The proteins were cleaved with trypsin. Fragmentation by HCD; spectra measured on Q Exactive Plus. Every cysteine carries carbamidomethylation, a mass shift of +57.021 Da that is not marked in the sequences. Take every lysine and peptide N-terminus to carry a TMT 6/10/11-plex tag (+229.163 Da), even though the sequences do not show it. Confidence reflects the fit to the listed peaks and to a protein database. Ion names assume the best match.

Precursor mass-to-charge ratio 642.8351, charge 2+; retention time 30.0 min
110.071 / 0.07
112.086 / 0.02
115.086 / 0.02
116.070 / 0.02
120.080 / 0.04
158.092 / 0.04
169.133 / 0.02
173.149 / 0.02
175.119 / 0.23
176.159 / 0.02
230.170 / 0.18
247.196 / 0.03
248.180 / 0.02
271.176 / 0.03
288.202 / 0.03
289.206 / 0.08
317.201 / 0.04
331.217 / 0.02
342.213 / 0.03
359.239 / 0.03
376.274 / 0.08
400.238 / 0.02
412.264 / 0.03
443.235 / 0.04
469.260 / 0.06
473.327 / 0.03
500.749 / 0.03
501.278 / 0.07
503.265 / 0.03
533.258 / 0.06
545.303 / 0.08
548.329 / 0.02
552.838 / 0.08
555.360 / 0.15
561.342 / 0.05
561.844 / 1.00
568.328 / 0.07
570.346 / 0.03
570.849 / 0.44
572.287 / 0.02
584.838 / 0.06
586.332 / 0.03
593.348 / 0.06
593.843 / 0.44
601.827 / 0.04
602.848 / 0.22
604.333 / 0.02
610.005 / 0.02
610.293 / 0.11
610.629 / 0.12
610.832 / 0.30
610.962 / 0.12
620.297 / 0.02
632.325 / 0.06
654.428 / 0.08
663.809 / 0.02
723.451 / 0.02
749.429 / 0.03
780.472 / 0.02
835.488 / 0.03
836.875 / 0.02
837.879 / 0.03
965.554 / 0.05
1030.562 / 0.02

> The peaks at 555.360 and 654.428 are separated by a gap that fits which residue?
Gap of 99.068 observed, consistent with residue mass 99.068 for valine (V).

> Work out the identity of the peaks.
175.119 (y1), 288.202 (y2), 359.239 (y3), 555.360 (y5), 654.428 (y6), 317.201 (b1), 158.092 (y1-17), 271.176 (y2-17), 342.213 (y3-17), 723.451 (y7-98), 400.238 (b2-64), 533.258 (b3-98), 632.325 (b4-98), 289.206 (a1), 593.843 (precursor-98^2), 610.832 (precursor-64^2), 112.086 (R-17 immonium), 230.170 (cleaved tag)

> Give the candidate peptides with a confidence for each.
1. SM(+15.99)S(+79.97)VPVALR - 98%

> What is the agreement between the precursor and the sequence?
Using the theoretical m/z of 642.8329, one obtains an error of +3.5 ppm.

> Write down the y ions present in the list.
y1, y2, y3, y5 and y6.

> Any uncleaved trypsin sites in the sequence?
None.